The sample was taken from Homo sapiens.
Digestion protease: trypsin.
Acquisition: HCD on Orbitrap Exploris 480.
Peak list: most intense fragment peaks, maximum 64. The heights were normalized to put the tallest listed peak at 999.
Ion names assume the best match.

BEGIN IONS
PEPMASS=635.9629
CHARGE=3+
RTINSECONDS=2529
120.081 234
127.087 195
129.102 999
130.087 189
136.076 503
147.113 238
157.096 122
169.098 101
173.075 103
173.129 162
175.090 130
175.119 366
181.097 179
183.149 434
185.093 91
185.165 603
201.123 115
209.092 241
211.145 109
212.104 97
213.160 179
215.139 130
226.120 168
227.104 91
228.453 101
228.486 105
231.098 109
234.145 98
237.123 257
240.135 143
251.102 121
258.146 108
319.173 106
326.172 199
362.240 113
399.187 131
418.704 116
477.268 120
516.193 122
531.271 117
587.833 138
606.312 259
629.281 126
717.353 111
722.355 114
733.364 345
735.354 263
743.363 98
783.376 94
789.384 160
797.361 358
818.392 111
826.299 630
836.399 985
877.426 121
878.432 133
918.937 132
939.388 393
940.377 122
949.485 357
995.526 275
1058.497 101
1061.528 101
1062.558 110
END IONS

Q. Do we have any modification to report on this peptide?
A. None to report.

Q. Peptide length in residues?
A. Peptide length = 17 residues.

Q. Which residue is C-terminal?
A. The residue is lysine (K).

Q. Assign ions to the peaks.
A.
147.113	y1 +K
234.145	y2 +S
362.240	y3 +K
477.268	y4 +D
606.312	y5 +E
735.354	y6 +E
836.399	y7 +T
418.704	y7^2+
949.485	y8 +I
1062.558	y9 +I
789.384	y14^2+
226.120	b2 +QP
129.102	y1-H2O
130.087	y1-NH3
818.392	y7-H2O
209.092	b2-NH3
826.299	b8-H2O
939.388	b9-H2O
940.377	b9-NH3
516.193	int. PSESD
629.281	int. PSESDI

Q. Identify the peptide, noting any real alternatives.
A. QPCPSESDIITEEDKSK (prob. 0.99)

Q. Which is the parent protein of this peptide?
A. PC4 and SFRS1-interacting protein (PSIP1, O75475), residues 202 to 218.

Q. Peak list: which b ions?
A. b2.

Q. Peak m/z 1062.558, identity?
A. m/z 1062.558 is labelled y9, which refers to the last 9 residues (IITEEDKSK), charge 1+.